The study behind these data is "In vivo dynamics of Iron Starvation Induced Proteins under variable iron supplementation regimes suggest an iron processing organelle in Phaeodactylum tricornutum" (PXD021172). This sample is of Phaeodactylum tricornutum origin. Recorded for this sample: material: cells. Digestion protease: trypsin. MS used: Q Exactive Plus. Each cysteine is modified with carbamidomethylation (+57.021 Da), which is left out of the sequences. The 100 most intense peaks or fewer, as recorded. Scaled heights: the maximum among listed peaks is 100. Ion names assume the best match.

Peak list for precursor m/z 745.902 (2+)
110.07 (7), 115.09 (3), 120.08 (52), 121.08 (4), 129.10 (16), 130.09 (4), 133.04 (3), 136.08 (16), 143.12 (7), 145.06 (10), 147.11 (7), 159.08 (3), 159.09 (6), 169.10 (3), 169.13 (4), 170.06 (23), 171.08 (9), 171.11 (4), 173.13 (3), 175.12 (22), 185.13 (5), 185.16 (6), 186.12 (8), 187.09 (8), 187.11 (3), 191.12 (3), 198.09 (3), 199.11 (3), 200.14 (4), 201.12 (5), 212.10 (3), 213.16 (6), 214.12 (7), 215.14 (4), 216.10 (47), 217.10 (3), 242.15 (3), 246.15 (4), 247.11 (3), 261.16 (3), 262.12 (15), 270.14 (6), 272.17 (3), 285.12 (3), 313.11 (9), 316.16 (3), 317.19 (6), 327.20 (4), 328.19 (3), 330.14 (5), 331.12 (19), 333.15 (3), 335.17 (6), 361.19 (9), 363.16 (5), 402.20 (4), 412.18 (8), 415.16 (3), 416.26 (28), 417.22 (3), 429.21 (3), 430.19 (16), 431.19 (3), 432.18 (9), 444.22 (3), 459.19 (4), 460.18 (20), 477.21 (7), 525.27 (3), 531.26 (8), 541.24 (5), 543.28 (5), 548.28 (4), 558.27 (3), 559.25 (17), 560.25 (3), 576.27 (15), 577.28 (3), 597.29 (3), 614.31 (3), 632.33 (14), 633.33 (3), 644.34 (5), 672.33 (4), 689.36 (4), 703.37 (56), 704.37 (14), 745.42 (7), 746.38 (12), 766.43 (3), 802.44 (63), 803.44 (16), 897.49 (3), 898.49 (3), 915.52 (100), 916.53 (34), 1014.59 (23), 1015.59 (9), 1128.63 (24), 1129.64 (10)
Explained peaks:
175.12  y1+ +R
246.15  y2+ +A
317.19  y3+ +A
416.26  y4+ +V
632.33  y6+ +TD
703.37  y7+ +A
802.44  y8+ +V
915.52  y9+ +L
1014.59  y10+ +V
1128.63  y11+ +N
145.06  b2+ +SG
216.10  b3+ +A
363.16  b4+ +F
477.21  b5+ +N
576.27  b6+ +V
689.36  b7+ +L
198.09  b3-H2O+
459.19  b5-H2O+
460.18  b5-NH3+
558.27  b6-H2O+
559.25  b6-NH3+
672.33  b7-NH3+
335.17  a4+
548.28  a6+
143.12  int. VA-CO
171.11  int. VA
185.16  int. VL-CO
186.12  int. NV-CO
213.16  int. VL
214.12  int. NV
242.15  int. VAA
262.12  int. FN
327.20  int. NVL
333.15  int. AFN
361.19  int. FNV
120.08  imm(F)
121.08  imm(F) 13C
217.10  b3+ 13C
577.28  b6+ 13C
633.33  y6+ 13C
704.37  y7+ 13C
803.44  y8+ 13C
916.53  y9+ 13C
1015.59  y10+ 13C
1129.64  y11+ 13C
Match: SGAFNVLVATDVAAR
Confidence: high, 99%
Formula: C65H107N19O21
Monoisotopic mass: 1489.7889 Da
Intensity explained: 69%
Backbone bonds with an ion: 12 of 14
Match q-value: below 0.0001
Source protein: RNA helicase (PHATRDRAFT_27821, B7G0R3)
Residues: 483-497
Measured neutral mass: 1489.789 Da
Stretches of unproven order: S1-G2, T10-D11